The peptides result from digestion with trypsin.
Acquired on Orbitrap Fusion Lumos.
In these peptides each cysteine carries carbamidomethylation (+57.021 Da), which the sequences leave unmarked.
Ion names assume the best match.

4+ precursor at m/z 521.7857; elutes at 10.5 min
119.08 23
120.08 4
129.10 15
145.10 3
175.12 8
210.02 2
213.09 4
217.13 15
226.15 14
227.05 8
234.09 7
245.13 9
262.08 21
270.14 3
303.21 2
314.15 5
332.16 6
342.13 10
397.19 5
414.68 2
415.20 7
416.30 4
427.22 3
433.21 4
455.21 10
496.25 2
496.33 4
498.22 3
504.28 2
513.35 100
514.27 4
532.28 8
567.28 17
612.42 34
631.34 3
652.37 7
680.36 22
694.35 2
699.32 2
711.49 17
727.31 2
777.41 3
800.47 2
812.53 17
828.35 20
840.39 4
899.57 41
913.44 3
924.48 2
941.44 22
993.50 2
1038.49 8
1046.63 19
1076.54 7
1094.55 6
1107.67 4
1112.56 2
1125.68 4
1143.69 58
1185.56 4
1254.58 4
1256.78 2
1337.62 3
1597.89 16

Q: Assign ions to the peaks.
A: 175.12: y1 +R | 303.21: y2 +K | 416.30: y3 +L | 513.35: y4 +P | 612.42: y5 +V | 711.49: y6 +V | 812.53: y7 +T | 899.57: y8 +S | 1046.63: y9 +F | 1143.69: y10 +P | 1256.78: y11 +L | 1597.89: y14 +PDE | 262.08: b2 +TC | 699.32: b6 | 828.35: b7 +E | 414.68: b7++ | 941.44: b8 +L | 1038.49: b9 +P | 1185.56: b10 +F | 496.33: y4-NH3 | 1125.68: y10-H2O | 1254.58: b11-H2O | 234.09: a2 | 913.44: a8 | 213.09: internal PD | 217.13: internal PF-CO | 226.15: internal PK | 245.13: internal PF | 314.15: internal PFS-H2O | 332.16: internal PFS | 342.13: internal PDE | 433.21: internal PFST | 455.21: internal PDEL | 532.28: internal PFSTV | 567.28: internal PKPDE | 631.34: internal PFSTVV | 680.36: internal PKPDEL | 120.08: Imm-F

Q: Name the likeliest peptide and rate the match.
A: {"TCPKPDELPFSTVVPLKR": 0.99}

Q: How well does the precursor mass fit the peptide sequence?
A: The computed m/z is 521.7857; the error is therefore 0.0 ppm.

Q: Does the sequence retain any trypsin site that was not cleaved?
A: 1, on the C-terminal side of K17.

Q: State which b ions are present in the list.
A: b2, b6, b7, b8, b9 and b10.